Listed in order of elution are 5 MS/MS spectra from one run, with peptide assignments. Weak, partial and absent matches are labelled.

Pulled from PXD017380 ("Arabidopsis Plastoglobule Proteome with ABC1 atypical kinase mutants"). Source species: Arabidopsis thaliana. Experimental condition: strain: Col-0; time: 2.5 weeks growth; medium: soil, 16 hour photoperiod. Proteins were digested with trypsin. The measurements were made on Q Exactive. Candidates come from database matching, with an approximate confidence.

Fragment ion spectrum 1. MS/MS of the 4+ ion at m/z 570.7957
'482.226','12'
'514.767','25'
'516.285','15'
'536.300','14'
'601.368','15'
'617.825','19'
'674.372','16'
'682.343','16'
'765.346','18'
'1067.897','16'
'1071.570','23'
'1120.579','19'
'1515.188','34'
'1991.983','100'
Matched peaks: 516.285 y5, 1071.570 y10, 536.300 y10++, 617.825 y11++, 674.372 y12++, 765.346 b6, 514.767 b9-H2O++
Candidate: EKYETNPALYGELAK[Carbamidomethyl]GQSPK
Confidence in the match: 35%
Could also be: EKYETNPALYGE[Carbamidomethyl]LAKGQSPK, probability 5%

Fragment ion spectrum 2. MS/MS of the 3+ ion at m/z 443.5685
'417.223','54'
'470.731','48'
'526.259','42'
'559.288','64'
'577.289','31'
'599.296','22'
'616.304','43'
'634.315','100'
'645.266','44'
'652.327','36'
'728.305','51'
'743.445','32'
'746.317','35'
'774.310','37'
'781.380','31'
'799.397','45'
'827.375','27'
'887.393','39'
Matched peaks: 652.327 y6, 799.397 y7, 417.223 b4, 887.393 b8, 577.289 y5-H2O, 634.315 y6-H2O, 781.380 y7-H2O, 599.296 y11-H2O++
Candidate: IVM[Oxidation]GLFGEVVPK plus an aluminium ion in place of three protons (+23.958 Da), site not determined
Confidence in the match: 40%

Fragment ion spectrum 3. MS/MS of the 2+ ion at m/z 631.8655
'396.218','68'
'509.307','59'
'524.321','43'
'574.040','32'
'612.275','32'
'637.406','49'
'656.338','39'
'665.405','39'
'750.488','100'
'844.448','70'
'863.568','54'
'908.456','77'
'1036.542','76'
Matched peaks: 908.456 y9, 1036.542 y10, 750.488 b8, 863.568 b9, 509.307 internal PGGLAL
Candidate: ILKPGGLALM[Oxidation]SF
Confidence in the match: 90%

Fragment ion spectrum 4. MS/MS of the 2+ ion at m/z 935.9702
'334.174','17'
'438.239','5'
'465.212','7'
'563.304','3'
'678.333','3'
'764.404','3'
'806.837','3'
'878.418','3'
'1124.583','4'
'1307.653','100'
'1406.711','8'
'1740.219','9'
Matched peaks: 563.304 y5, 678.333 y6, 1307.653 y12, 1406.711 y13, 334.174 b3, 465.212 b4
Candidate: YVAMVPSGQIFDSSLEK
Confidence in the match: 90%

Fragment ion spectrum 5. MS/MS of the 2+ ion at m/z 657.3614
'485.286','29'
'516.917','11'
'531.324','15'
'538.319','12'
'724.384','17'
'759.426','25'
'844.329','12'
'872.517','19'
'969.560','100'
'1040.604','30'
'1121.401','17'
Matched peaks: 531.324 y5, 759.426 y7, 872.517 y8, 969.560 y9, 485.286 y9++, 1040.604 y10
Candidate: WSAPIDIVADVK
Confidence in the match: 90%
From protein: Uncharacterized protein At1g32220, chloroplastic (At1g32220, Q9FVR6)